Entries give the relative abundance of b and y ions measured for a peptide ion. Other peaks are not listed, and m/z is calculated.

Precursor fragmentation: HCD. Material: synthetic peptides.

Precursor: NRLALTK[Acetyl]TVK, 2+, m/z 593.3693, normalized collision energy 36
147.113	100 [y1]
246.181	49 [y2]
271.151	21 [b2]
335.206	2 [b6++]
347.229	31 [y3]
384.235	8 [b3]
420.259	10 [b7++]
455.272	26 [b4]
470.782	26 [b8++]
517.334	14 [y4]
520.317	2 [b9++]
536.348	3 [y9++]
568.357	69 [b5]
618.382	16 [y5]
669.404	60 [b6]
731.466	11 [y6]
802.503	15 [y7]
839.510	63 [b7]
915.587	16 [y8]
940.557	72 [b8]
1039.626	33 [b9]

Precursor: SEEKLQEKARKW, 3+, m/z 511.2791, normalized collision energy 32
205.097	3 [y1]
217.082	30 [b2]
280.669	1 [y4++]
333.192	3 [y2]
344.716	7 [y5++]
346.124	3 [b3]
409.238	3 [y6++]
473.267	6 [y7++]
474.219	1 [b4]
489.293	3 [y3]
529.809	26 [y8++]
560.330	22 [y4]
587.304	4 [b5]
593.856	31 [y9++]
600.323	2 [b10++]
658.378	100 [y10++]
664.370	8 [b11++]
688.425	12 [y5]
715.362	3 [b6]
722.899	16 [y11++]
817.468	12 [y6]
844.405	3 [b7]
945.526	7 [y7]
1058.611	5 [y8]

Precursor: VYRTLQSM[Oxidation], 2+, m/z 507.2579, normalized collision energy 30
166.053	55 [y1]
253.085	100 [y2]
263.139	6 [b2]
381.144	13 [y3]
419.240	14 [b3]
520.288	6 [b4]
633.372	34 [b5]
751.377	25 [y6]
761.430	98 [b6]
848.462	25 [b7]
914.440	20 [y7]

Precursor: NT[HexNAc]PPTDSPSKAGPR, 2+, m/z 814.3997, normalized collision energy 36
400.230	3 [y4]
508.262	2 [y10++]
556.788	20 [y11++]
605.315	100 [y12++]
712.410	6 [y7]
799.442	17 [y8]
914.469	4 [y9]
1015.517	5 [y10]
1112.569	14 [y11]
1209.622	12 [y12]

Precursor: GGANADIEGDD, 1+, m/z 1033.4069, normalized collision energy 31
186.087	55 [b3]
300.130	25 [b4]
371.167	51 [b5]
435.136	15 [y4]
486.194	100 [b6]
548.220	16 [y5]
599.278	51 [b7]
728.321	18 [b8]

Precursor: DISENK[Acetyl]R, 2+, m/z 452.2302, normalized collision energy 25
175.119	2 [y1]
229.118	21 [b2]
316.150	2 [b3]
338.175	12 [y5++]
345.224	1 [y2]
459.267	11 [y3]
588.310	11 [y4]
675.342	100 [y5]

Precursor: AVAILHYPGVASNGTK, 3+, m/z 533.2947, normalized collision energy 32
147.113	34 [y1]
171.113	55 [b2]
242.150	22 [b3]
248.160	5 [y2]
305.182	4 [y3]
355.234	4 [b4]
367.196	2 [y8++]
415.722	9 [y9++]
419.225	5 [y4]
497.254	6 [y10++]
506.257	14 [y5]
511.295	3 [b10++]
565.783	31 [y11++]
577.294	31 [y6]
622.325	21 [y12++]
675.862	3 [b14++]
676.362	10 [y7]
678.867	14 [y13++]
714.386	82 [y14++]
726.386	3 [b15++]
733.384	19 [y8]
763.920	3 [y15++]
768.440	7 [b7]
830.437	100 [y9]
922.515	7 [b9]
993.500	32 [y10]
1130.559	9 [y11]
1243.643	3 [y12]

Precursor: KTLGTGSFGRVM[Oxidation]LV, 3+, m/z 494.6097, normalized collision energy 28
118.086	26 [y1]
230.150	2 [b2]
231.170	19 [y2]
323.182	4 [b7++]
343.234	2 [b3]
378.206	2 [y3]
400.255	2 [b4]
419.236	7 [y7++]
501.303	4 [b5]
503.277	6 [b10++]
552.812	15 [b11++]
558.325	9 [b6]
626.329	100 [b12++]
626.840	67 [y12++]
633.375	2 [y5]
645.357	20 [b7]
682.871	66 [b13++]
690.397	22 [y6]
837.465	7 [y7]

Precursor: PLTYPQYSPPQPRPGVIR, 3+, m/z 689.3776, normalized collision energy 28
175.119	2 [y1]
211.144	10 [b2]
312.192	14 [b3]
475.255	6 [b4]
558.835	6 [y10++]
602.352	5 [y11++]
683.883	7 [y12++]
747.912	6 [y13++]
796.439	100 [y14++]
877.970	15 [y15++]
928.494	29 [y16++]
985.036	4 [y17++]

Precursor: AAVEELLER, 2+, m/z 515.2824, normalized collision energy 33
143.081	25 [b2]
175.119	14 [y1]
242.150	13 [b3]
304.162	12 [y2]
371.193	3 [b4]
417.246	20 [y3]
444.245	4 [y7++]
500.235	2 [b5]
530.330	28 [y4]
659.372	62 [y5]
788.415	100 [y6]
887.483	35 [y7]
958.520	5 [y8]

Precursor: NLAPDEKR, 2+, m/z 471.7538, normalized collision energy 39
175.119	39 [y1]
228.134	49 [b2]
299.171	18 [b3]
303.214	36 [y2]
322.672	36 [y5++]
358.190	6 [y6++]
432.257	38 [y3]
547.283	20 [y4]
644.336	100 [y5]
715.373	61 [y6]
828.457	3 [y7]

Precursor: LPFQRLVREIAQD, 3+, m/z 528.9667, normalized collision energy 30
134.045	28 [y1]
211.144	8 [b2]
262.103	5 [y2]
486.271	13 [b4]
570.338	11 [b9++]
626.880	8 [b10++]
662.398	39 [b11++]
687.878	47 [y11++]
726.428	29 [b12++]
731.368	3 [y6]
736.404	100 [y12++]

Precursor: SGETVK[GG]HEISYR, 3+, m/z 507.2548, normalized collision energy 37
145.061	30 [b2]
175.119	18 [y1]
274.103	9 [b3]
338.182	10 [y2]
375.151	6 [b4]
402.704	28 [y6++]
425.214	38 [y3]
523.773	37 [y7++]
538.298	46 [y4]
573.307	12 [y8++]
623.831	21 [y9++]
667.341	63 [y5]
688.352	6 [y10++]
716.863	6 [y11++]
804.400	100 [y6]
1046.538	28 [y7]
1145.606	4 [y8]

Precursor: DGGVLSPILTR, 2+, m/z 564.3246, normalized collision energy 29
173.056	5 [b2]
175.119	2 [y1]
230.077	53 [b3]
276.167	2 [y2]
300.197	5 [y5++]
329.146	30 [b4]
389.251	3 [y3]
442.230	5 [b5]
502.335	1 [y4]
529.262	3 [b6]
599.388	44 [y5]
686.420	66 [y6]
799.504	100 [y7]
898.572	3 [y8]
955.594	1 [y9]